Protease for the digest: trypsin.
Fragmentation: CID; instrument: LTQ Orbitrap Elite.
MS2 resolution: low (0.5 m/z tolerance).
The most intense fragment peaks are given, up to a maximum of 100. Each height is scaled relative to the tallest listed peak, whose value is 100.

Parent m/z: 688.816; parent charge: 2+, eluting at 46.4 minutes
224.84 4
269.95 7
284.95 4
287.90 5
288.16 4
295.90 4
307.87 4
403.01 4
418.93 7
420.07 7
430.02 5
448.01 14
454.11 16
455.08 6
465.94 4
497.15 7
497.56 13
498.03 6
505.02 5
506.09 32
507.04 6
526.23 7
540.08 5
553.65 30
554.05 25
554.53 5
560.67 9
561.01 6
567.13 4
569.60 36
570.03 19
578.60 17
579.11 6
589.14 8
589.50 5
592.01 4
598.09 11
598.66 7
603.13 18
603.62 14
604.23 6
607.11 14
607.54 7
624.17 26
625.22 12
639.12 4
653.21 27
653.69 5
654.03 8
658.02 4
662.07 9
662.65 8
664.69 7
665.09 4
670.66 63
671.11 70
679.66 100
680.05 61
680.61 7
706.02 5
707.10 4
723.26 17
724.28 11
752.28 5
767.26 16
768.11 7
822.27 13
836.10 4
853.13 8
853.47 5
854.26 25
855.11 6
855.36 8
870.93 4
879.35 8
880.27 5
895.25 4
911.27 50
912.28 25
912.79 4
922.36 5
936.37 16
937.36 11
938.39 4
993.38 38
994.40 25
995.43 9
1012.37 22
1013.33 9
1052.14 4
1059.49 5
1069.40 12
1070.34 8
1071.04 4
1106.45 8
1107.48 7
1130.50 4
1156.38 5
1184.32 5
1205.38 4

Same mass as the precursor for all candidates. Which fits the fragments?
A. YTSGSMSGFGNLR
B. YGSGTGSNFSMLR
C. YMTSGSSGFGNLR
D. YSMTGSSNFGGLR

The answer is YGSGTGSNFSMLR, option B. Ion types: b and y; matched: 2 for A, 16 for B, 5 for C and 7 for D.

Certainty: 0.99
Ion assignments: 288.16 [y2]; 448.01 [b5-H2O]; 505.02 [b6-H2O]; 506.09 [y4]; 507.04 [y4 isotope]; 569.60 [y11-H2O++]; 578.60 [y11++]; 607.11 [y12++]; 653.21 [y5]; 679.66 [parent-H2O++]; 767.26 [y6]; 768.11 [y6 isotope]; 853.13 [b9-H2O]; 854.26 [y7]; 855.11 [y7 isotope]; 911.27 [y8]; 912.28 [y8 isotope]; 1012.37 [y9]; 1013.33 [y9 isotope]; 1069.40 [y10]; 1070.34 [y10 isotope]; 1156.38 [y11]; 1184.32 [b12-H2O]